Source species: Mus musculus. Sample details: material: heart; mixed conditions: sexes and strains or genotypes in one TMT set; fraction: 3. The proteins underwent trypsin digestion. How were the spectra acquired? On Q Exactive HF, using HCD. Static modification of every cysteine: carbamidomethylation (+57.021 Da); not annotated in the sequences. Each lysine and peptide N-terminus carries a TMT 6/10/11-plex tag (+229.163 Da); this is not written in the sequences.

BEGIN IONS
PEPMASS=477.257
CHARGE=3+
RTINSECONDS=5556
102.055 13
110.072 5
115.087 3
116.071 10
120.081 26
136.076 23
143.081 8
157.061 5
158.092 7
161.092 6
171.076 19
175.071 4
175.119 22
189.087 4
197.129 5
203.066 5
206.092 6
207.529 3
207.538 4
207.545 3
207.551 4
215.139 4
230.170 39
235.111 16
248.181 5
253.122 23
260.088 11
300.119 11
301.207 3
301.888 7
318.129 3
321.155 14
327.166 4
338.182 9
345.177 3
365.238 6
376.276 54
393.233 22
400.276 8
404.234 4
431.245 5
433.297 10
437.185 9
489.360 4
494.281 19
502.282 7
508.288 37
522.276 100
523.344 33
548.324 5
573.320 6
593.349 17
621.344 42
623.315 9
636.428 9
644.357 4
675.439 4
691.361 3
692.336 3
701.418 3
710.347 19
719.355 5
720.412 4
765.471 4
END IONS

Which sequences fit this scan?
{"YEVVSDGLYR": "high"}

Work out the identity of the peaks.
- E immonium, 102.055
- Y immonium, 136.076
- y1-17, 158.092
- internal-SD-28, 175.071
- y1, 175.119
- internal-SD, 203.066
- tag ion, 230.170
- internal-SDG, 260.088
- y2-17, 321.155
- y2, 338.182
- a1, 365.238
- b1, 393.233
- a2, 494.281
- y4, 508.288
- b2, 522.276
- a3, 593.349
- b3, 621.344
- y5, 623.315
- y6-18, 692.336
- y6, 710.347
- b4, 720.412

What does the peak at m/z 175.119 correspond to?
The peak at m/z 175.119 belongs to y1, i.e. the last residue (R), charge 1+.